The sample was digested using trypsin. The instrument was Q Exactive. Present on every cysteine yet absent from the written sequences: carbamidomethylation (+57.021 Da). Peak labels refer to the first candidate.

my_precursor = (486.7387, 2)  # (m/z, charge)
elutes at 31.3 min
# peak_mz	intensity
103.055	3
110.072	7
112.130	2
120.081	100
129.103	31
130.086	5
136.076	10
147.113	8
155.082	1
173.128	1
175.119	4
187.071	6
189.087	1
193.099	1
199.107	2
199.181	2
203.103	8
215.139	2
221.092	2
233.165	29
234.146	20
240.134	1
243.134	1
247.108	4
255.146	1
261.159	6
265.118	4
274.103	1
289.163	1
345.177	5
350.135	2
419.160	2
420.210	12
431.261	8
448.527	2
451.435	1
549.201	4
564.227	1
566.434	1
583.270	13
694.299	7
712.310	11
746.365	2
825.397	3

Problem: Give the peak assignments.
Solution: y1 (147.113) | y2 (234.146) | y4 (420.210) | y5 (583.270) | y6 (712.310) | y7 (825.397) | b2 (261.159) | y1-H2O (129.103) | y1-NH3 (130.086) | y3-H2O (345.177) | y6-H2O (694.299) | a2 (233.165) | int(GE) (187.071) | int(LE-CO) (215.139) | int(YG) (221.092) | int(LE) (243.134) | int(GES) (274.103) | int(EYG) (350.135) | immonium F (120.081) | immonium Y (136.076)

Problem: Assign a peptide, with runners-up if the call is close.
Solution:
1) FLEYGESK [99%]

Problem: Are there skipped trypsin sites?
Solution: Missed sites: 0.

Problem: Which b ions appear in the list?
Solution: b2.

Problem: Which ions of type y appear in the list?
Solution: y1, y2, y4, y5, y6 and y7.